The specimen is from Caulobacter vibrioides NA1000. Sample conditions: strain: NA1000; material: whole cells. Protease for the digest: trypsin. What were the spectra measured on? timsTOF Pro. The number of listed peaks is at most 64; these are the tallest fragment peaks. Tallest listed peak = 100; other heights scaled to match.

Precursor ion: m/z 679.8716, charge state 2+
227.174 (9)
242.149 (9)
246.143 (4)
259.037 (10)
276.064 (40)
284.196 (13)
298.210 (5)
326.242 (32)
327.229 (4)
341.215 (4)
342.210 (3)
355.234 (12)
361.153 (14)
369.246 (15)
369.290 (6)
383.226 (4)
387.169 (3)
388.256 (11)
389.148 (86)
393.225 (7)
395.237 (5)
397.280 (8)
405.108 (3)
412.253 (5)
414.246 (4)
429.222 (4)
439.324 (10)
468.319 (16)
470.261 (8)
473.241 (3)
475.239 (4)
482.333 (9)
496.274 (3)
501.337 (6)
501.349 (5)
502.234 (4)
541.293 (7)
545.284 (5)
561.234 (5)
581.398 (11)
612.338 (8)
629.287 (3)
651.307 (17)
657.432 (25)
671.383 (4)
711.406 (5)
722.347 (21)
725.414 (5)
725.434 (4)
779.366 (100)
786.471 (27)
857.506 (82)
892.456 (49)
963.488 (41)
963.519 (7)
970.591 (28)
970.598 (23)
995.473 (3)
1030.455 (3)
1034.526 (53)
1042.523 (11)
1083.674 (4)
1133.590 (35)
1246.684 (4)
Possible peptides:
- C[Carbamidomethyl]DIIAEGVIAAVK - 0.99
Mods: carbamidomethylation on C1
Molecular formula: C59H103N15O19S
Monoisotopic mass: 1357.7275 Da
Mass error: +0.8 ppm
Bonds covered: 8 of 12
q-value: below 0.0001
Protein: Succinate--CoA ligase [ADP-forming] subunit beta (sucC, B8GYZ1)
Protein's organism: Caulobacter vibrioides
Observed mass: 1357.729 Da
Fragment matches: 388.26 is y4+, 501.34 is y5+, 657.43 is y7+, 786.47 is y8+, 857.51 is y9+, 970.59 is y10+, 1083.67 is y11+, 276.06 is b2+, 389.15 is b3+, 502.23 is b4+, 1042.52 is b10+, 361.15 is a3+, 242.15 is int. AAV, 284.20 is int. VIA, 298.21 is int. IIA, 341.22 is int. GVIA, 355.23 is int. VIAA